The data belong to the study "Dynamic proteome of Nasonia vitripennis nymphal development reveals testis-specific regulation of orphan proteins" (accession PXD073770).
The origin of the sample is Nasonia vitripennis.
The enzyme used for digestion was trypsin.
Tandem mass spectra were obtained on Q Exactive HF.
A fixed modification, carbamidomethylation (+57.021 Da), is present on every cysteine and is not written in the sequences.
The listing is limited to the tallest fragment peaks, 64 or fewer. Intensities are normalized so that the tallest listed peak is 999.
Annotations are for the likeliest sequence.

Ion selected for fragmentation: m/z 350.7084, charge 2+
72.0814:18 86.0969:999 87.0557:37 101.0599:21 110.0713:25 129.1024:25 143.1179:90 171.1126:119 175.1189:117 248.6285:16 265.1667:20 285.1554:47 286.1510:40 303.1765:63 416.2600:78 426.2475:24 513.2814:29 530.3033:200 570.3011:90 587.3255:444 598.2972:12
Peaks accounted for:
86.0969  Imm-L/I
587.3255  y6
530.3033  y5
171.1126  b2
175.1189  y1
143.1179  a2
570.3011  y6-NH3
416.2600  y4
303.1765  y3
285.1554  b3
286.1510  y3-NH3
87.0557  Imm-N
513.2814  y5-NH3
Best candidate: LGNIGAR [99%]
Modified residues: none
Calculated mass: 699.4028 Da
Bonds covered: 5 of 6
Protein match: UBX domain-containing protein 4 (A0A7M7G2K5)
Taxon: Nasonia vitripennis
Observed mass: 699.402 Da
Stretches of unproven order: G5-A6